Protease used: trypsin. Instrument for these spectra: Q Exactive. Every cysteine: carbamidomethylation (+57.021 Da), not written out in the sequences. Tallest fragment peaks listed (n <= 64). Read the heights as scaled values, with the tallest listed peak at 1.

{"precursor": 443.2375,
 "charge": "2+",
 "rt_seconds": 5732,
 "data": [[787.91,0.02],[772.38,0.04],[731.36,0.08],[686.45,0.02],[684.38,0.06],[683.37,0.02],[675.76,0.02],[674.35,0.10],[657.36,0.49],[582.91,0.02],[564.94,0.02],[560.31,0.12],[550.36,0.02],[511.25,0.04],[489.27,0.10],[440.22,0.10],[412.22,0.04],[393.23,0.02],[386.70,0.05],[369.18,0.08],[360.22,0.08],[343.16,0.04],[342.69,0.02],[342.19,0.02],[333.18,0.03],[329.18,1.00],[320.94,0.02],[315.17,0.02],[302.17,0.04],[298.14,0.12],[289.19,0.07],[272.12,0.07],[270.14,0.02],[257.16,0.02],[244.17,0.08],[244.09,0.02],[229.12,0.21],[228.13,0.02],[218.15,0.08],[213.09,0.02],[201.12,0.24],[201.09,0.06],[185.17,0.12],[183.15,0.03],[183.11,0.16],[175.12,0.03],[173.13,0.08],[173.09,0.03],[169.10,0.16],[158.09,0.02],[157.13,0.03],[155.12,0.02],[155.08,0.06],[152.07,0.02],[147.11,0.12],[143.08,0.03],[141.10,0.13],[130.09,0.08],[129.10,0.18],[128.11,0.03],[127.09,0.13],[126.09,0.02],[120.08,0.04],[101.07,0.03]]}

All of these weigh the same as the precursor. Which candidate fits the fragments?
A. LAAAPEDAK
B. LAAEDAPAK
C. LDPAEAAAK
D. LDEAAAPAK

Best fit: C
The b and y ion matches total 5 for A, 4 for B, 11 for C and 7 for D.

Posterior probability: 0.99
Fragment annotation:
y1: 147.11
y2: 218.15
y3: 289.19
y4: 360.22
y5: 489.27
y6: 560.31
y7: 657.36
y7++: 329.18
y8: 772.38
y8++: 386.70
b2: 229.12
y1-H2O: 129.10
y1-NH3: 130.09
a2: 201.12
PA-CO internal: 141.10
AA internal: 143.08
PA internal: 169.10
AE-CO internal: 173.09
AE internal: 201.09
DP internal: 213.09
AEA internal: 272.12
PAE internal: 298.14
AEAA internal: 343.16
PAEA internal: 369.18
PAEAA internal: 440.22
PAEAAA internal: 511.25